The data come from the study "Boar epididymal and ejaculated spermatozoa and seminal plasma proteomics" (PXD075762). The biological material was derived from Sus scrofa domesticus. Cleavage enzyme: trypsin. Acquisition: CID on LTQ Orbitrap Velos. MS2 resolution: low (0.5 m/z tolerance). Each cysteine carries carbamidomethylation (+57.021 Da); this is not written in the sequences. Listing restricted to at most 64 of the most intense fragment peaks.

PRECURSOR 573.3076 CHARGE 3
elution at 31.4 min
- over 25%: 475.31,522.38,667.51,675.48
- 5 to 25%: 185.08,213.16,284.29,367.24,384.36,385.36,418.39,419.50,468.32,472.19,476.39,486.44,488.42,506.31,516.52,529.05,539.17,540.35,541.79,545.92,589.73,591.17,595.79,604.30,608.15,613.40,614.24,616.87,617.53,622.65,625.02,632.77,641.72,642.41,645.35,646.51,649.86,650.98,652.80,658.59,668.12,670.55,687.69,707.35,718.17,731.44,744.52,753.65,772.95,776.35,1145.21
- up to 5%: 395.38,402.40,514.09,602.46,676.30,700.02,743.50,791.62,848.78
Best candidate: DPATTGVTKATTVGGVSR
Conf.: 0.99
PTMs: none
Formula: C71H124N22O27
From protein: Tubulin polymerization promoting protein family member 2 (TPPP2, A0A8D0QLY7)
Residues: 102-119
Stretches of unproven order: D1-P2, G6-V7, K9-T11, T12-V13, G15-R18
Peak assignments: 185.08 -> a2, 213.16 -> b2, 284.29 -> b3, 367.24 -> b4-H2O, 385.36 -> b4, 418.39 -> y4, 468.32 -> b5-H2O, 475.31 -> y5, 476.39 -> y5 M+1, 486.44 -> b5, 488.42 -> y10^2, 522.38 -> b11^2, 539.17 -> y11^2, 608.15 -> y13-H2O^2, 613.40 -> b13-H2O^2, 616.87 -> y13^2, 622.65 -> b13^2, 642.41 -> b7, 658.59 -> y14-H2O^2, 667.51 -> y14^2, 670.55 -> b15-H2O^2, 675.48 -> y7, 676.30 -> y7 M+1, 718.17 -> y15^2, 743.50 -> b8, 744.52 -> y16-H2O^2, 753.65 -> y16^2